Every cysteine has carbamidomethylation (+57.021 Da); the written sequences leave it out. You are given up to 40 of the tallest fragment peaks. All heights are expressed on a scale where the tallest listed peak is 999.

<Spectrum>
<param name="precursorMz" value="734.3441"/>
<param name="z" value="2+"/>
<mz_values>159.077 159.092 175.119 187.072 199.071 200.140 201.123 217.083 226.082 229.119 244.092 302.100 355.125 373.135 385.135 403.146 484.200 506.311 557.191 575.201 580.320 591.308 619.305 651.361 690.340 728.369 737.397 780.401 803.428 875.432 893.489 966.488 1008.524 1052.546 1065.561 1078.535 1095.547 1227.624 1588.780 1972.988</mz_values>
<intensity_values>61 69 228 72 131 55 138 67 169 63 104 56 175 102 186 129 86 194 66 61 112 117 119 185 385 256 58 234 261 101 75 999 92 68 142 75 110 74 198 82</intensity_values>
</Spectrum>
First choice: DADTVYLATDLDR
How sure: 90%
Elemental formula: C62H98N16O25
Calculated monoisotopic mass: 1466.6889 Da
Intensity explained: 52%
Bond coverage: 8 of 12
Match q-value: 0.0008
Source protein: DNA topoisomerase 1 (topA, Q9HZJ5)
Protein positions: 107-119
Protein's organism: Pseudomonas aeruginosa
Observed mass: 1466.674 Da
Order not fixed by the main ion series: D1-A2, T9-D12
Assignments: 175.119 [y1], 619.305 [y5], 690.340 [y6], 803.428 [y7], 966.488 [y8], 1065.561 [y9], 187.072 [b2], 302.100 [b3], 403.146 [b4], 385.135 [b4-H2O], 484.200 [b5-H2O], 159.077 [a2], 199.071 [int. DT-H2O], 201.123 [int. TV], 217.083 [int. DT], 229.119 [int. DL]

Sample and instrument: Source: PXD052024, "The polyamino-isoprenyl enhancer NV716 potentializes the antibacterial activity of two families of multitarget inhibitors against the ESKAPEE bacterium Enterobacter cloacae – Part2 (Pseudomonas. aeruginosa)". Species sampled: Pseudomonas aeruginosa BWHPSA046. Enzyme: trypsin. Measured on Q Exactive Plus. Fragments with a clear isotope pattern were recalculated as singly charged ions.